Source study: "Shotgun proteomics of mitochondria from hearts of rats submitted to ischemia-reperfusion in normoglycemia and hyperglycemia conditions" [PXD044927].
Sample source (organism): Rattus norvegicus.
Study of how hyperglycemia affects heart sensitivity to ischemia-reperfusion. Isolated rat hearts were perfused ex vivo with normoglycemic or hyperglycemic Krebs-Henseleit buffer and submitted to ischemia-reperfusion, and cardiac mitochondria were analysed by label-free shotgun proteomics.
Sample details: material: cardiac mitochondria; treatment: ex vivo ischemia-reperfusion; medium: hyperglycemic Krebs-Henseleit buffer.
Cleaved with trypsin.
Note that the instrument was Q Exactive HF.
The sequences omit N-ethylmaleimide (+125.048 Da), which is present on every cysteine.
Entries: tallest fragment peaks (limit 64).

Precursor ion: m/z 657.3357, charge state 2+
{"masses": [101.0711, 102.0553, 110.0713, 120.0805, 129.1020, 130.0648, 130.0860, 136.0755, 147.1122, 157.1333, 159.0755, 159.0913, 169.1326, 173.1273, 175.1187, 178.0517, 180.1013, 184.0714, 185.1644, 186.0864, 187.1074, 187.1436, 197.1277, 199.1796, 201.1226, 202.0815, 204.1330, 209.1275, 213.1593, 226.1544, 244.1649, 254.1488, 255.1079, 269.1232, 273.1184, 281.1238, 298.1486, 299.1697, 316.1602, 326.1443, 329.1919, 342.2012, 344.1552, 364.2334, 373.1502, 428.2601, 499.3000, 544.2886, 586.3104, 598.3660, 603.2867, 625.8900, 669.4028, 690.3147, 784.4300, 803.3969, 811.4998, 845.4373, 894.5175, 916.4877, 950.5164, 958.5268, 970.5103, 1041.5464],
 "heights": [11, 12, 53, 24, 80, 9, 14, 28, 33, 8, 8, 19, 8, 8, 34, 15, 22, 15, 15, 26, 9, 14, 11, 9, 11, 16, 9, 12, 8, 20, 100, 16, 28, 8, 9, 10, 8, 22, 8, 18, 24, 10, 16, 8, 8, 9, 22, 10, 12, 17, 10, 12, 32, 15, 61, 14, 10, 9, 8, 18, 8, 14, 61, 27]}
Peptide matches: {"GGSAAWDAVAVGPR": "99%"}
Mods: none; Theoretical neutral mass: 1312.6524 Da; Precursor error: +3.4 ppm; From protein: Similar to RIKEN cDNA 2310042D19 (Perm1, A6IUW7); Protein's organism: Rattus norvegicus
Ion assignments:
mz,ion
175.1187,y1
329.1919,y3
428.2601,y4
499.3000,y5
598.3660,y6
669.4028,y7
784.4300,y8
970.5103,y9
1041.5464,y10
202.0815,b3
273.1184,b4
344.1552,b5
184.0714,b3-18
255.1079,b4-18
326.1443,b5-18
316.1602,a5
254.1488,VGP internal
373.1502,AWD internal
159.0913,imm W